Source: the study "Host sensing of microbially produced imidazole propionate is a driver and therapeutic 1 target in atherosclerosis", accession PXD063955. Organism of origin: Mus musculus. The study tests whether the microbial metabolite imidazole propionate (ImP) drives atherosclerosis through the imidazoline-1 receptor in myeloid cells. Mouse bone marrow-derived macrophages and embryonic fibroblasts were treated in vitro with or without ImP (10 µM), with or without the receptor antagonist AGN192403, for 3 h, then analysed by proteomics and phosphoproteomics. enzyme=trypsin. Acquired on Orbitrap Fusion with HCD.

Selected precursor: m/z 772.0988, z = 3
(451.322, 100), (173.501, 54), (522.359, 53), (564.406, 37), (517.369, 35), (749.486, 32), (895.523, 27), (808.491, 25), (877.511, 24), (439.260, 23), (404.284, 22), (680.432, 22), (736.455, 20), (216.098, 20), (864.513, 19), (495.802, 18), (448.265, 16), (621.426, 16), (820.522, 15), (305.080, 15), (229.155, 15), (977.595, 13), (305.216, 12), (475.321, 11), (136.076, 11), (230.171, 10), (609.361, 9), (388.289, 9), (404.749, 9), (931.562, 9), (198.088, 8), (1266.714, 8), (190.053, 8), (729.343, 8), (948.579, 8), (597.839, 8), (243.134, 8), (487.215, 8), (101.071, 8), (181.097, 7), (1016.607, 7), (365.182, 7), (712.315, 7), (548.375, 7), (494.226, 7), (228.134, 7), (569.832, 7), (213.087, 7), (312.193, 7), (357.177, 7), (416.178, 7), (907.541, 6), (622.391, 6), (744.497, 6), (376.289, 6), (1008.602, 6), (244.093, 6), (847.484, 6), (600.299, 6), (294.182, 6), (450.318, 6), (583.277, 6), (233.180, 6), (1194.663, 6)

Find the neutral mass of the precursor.
That works out to 2313.275 Da: (m/z − 1.00728) × 3.

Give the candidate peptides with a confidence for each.
  NTAEALEPSPTLILQDVAK(tmtpro)	0.99

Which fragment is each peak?
451.322 = y1, 522.359 = y2, 736.455 = y4, 216.098 = b2, 864.513 = y5, 621.426 = y3, 977.595 = y6, 305.216 = intact tag, 609.361 = internal PSPTLI, 198.088 = b2-H2O, 729.343 = b7, 487.215 = b5, 101.071 = immonium Q, 712.315 = b7-NH3, 312.193 = internal PTL, 357.177 = internal LQD, 416.178 = b4, 847.484 = y5-NH3, 600.299 = b6, 294.182 = internal PTL-H2O, 583.277 = b6-NH3